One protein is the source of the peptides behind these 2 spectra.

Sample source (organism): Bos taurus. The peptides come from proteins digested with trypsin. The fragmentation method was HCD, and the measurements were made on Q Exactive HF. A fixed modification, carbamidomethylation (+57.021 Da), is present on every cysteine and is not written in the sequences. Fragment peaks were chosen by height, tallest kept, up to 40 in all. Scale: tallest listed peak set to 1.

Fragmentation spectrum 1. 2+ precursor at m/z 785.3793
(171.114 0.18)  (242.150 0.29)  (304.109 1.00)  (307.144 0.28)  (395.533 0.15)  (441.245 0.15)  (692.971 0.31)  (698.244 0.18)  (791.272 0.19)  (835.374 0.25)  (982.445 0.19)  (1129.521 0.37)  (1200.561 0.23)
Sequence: AGLQAFFWVQDCK, probability 99%
Annotated peaks: 171.114 [int GL]; 242.150 [b3+]; 307.144 [y2+]; 441.245 [b5+]; 835.374 [y6+]; 982.445 [y7+]; 1129.521 [y8+]; 1200.561 [y9+]

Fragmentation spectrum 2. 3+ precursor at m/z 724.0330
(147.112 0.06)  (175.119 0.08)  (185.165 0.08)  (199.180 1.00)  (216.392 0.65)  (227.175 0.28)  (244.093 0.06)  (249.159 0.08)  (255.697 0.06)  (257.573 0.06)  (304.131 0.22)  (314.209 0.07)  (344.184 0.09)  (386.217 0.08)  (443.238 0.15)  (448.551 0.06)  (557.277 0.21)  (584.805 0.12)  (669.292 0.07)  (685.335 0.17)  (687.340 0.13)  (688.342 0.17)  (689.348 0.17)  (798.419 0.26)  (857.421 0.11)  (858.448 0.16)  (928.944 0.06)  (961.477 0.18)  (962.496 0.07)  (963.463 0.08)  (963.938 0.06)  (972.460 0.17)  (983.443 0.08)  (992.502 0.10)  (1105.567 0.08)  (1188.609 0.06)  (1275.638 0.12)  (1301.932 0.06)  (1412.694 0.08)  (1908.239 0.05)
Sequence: LISVDTEHSNIYLQNGPNR, probability 99%
Annotated peaks: 175.119 [y1+]; 199.180 [a2+]; 227.175 [b2+]; 314.209 [b3+]; 386.217 [y3+]; 443.238 [y4+]; 557.277 [y5+]; 685.335 [y6+]; 798.419 [y7+]; 928.944 [y16++]; 961.477 [y8+]; 963.463 [y17-H2O++]; 963.938 [y17-NH3++]; 972.460 [y17++]; 1188.609 [y10+]; 1275.638 [y11+]; 1412.694 [y12+]

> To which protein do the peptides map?
ferroxidase (CP, A0A3Q1NJB1).

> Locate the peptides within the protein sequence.
LISVDTEHSNIYLQNGPNR (44-62), AGLQAFFWVQDCK (346-358).

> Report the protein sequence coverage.
32 of 1060 residues (3%).